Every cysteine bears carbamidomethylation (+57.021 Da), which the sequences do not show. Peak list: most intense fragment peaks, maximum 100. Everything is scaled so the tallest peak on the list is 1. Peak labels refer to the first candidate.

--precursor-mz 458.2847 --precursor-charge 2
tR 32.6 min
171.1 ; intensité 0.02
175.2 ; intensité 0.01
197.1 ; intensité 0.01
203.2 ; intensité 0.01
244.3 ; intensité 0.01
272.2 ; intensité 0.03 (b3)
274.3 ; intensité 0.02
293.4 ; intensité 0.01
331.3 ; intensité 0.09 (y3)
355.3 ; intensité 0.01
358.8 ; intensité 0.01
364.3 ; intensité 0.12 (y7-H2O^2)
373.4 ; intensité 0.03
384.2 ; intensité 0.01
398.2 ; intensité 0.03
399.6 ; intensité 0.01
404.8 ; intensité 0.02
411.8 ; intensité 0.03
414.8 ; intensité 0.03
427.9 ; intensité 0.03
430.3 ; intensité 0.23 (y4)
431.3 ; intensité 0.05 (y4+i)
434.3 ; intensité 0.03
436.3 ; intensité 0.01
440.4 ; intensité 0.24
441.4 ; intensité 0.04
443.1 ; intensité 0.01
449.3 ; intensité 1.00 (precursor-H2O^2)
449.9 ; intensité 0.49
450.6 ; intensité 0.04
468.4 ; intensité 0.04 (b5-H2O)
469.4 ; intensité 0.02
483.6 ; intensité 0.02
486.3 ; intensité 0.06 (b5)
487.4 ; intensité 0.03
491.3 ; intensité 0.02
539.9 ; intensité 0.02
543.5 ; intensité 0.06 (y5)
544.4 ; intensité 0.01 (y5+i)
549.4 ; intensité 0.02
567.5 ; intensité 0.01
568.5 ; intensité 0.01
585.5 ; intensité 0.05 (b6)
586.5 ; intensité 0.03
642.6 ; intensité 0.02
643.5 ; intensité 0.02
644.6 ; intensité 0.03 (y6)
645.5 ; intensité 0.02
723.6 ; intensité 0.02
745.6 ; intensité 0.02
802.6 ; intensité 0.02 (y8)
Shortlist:
1. LGTTIVGVR, 0.99
Chemical formula: C40H74N12O12; Monoisotopic mass: 914.5549 Da; Error: -0.1 ppm; Bonds covered: 5 of 8; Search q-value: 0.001; From protein: Leucine-binding protein domain-containing protein (ACA1_279470, L8H749); Position in protein: 213-221

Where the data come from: The sample material stems from Acanthamoeba castellanii. Recorded for this sample: strain: ATCC 30010; material: extracellular vesicles from culture supernatant; medium: PYG medium (proteose peptone yeast extract glucose); extract: exosome-like vesicle protein, trypsin digest, desalted. The digest was prepared with trypsin. Instrument = LTQ Orbitrap; fragmentation = CID. Expect fragment mass errors of up to 0.5 m/z.